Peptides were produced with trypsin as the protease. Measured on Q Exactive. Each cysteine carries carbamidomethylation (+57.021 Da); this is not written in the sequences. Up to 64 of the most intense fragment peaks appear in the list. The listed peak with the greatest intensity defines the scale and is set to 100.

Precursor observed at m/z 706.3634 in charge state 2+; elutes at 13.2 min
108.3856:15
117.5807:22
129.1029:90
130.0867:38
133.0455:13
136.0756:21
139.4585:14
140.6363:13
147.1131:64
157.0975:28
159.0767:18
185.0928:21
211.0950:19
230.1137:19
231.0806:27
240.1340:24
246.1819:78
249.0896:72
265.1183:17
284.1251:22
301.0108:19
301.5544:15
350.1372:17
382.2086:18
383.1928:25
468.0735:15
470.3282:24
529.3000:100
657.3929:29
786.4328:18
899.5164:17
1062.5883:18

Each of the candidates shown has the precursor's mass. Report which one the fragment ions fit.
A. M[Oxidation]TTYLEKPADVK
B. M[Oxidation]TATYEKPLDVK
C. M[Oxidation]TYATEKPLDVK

Candidate A, M[Oxidation]TTYLEKPADVK. Tally of matched b and y ions: 9 for A, 3 for B and 3 for C.

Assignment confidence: 99%
Peaks accounted for: y1 147.11, y2 246.18, y5 529.30, y6 657.39, y7 786.43, y8 899.52, y9 1062.59, b2 249.09, b3 350.14, y1-H2O 129.10, y1-NH3 130.09, b2-CH4SO 185.09, b2-H2O 231.08, internal-TY 265.12, internal-PAD 284.13, internal-PADV 383.19, imm(Y) 136.08